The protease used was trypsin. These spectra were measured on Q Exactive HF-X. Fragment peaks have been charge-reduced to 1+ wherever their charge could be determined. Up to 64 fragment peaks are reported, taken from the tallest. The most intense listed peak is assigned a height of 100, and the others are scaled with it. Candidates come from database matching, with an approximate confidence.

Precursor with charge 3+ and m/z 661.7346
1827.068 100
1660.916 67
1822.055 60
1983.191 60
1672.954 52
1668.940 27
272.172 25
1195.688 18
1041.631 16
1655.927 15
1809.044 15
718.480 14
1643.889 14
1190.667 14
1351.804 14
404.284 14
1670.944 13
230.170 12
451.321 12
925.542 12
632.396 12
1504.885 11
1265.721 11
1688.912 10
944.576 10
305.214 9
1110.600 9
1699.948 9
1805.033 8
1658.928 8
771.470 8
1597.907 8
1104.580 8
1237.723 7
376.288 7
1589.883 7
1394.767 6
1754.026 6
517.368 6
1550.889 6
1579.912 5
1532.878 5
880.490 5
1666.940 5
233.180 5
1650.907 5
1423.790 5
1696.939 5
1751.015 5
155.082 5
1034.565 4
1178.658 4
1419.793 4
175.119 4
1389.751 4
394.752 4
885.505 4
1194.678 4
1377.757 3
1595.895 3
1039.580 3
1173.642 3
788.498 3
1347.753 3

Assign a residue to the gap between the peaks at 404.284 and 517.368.
Gap of 113.084 observed, consistent with residue mass 113.084 for leucine or isoleucine (L/I).

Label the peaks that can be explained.
y1 451.321
y4 718.480
y6 944.576
y7 1041.631
y10 1351.804
y12 1579.912
b1 404.284
b2 517.368
b3 632.396
b4 788.498
b4 2+ 394.752
b9 1265.721
b11 1419.793
b12 1532.878
b4-NH3 771.470
b6-NH3 925.542
a1 376.288
a9 1237.723
a12 1504.885
p 1983.191
cleaved tag 305.214

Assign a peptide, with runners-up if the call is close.
[+304.2071]-VLDRPGPPEGPLK[+304.2071]
Estimated confidence: confident, 99%

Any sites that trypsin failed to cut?
No.